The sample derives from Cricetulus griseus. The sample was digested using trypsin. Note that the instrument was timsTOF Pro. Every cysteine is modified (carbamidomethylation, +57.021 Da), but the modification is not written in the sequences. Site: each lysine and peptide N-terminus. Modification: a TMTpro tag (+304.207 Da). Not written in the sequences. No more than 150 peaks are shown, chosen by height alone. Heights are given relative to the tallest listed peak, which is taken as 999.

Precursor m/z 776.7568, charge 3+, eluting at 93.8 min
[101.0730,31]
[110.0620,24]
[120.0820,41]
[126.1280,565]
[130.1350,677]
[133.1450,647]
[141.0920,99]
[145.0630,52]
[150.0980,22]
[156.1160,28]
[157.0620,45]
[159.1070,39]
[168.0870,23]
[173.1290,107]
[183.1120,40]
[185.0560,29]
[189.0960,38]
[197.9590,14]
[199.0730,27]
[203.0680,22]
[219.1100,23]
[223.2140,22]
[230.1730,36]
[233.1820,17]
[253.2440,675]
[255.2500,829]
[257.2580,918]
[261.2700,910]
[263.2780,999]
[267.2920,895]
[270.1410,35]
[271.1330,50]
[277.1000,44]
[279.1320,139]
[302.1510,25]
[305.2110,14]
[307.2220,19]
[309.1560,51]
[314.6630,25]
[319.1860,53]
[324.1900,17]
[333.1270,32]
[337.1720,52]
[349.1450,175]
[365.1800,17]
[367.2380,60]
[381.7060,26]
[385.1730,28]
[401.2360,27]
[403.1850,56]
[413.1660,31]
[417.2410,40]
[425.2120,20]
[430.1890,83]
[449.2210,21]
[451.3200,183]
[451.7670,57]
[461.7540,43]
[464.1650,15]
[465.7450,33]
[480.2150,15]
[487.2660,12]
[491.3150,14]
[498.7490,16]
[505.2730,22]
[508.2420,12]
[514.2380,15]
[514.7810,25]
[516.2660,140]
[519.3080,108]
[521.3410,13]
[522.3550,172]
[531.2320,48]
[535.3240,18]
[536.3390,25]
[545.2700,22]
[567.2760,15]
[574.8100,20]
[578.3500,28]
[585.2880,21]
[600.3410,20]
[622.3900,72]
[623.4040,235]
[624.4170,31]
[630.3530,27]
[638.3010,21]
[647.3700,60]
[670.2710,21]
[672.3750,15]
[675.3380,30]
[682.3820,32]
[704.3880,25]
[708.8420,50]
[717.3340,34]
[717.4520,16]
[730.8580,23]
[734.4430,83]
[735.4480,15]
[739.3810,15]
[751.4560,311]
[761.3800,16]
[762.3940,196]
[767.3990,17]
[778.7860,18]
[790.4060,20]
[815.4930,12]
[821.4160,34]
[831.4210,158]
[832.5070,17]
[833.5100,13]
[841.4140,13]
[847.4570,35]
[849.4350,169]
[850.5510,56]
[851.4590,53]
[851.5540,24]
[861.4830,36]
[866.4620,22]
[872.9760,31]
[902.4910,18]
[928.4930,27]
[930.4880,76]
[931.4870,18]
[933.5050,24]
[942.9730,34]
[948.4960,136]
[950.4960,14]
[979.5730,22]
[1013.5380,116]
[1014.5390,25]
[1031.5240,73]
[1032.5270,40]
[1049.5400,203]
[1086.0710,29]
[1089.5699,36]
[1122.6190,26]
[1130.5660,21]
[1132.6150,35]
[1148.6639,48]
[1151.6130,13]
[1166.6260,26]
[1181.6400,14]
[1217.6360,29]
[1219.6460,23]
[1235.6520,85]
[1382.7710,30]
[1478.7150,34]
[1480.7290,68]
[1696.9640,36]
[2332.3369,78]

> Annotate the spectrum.
y1 at 451.3200, y2 at 522.3550, y3 at 623.4040, y4 at 751.4560, y6 at 979.5730, b2 at 519.3080, b3 at 647.3700, b4 at 762.3940, b5 at 849.4350, b6 at 948.4960, b7 at 1049.5400, b9 at 1235.6520, b11 at 1478.7150, y4-NH3 at 734.4430, y10-NH3 2+ at 682.3820, b5-H2O at 831.4210, b6-H2O at 930.4880, b7-H2O at 1031.5240, b9-H2O at 1217.6360, a2 at 491.3150, DSVT internal at 403.1850, reporter at 126.1280, reporter at 130.1350, reporter at 133.1450, y4-NH3 iso1 at 735.4480, b6-H2O iso1 at 931.4870, b7-H2O iso1 at 1032.5270

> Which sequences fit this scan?
DVQDSVTVSNEVQTAK - 99%

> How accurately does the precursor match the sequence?
The m/z calculates to 776.7561, so the error is +0.9 ppm.

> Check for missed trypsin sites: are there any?
Count: 0.

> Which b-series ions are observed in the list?
b2, b3, b4, b5, b6, b7, b9 and b11.

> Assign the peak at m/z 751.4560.
It is y4 at m/z 751.4560: the last 4 residues (QTAK), charge 1+.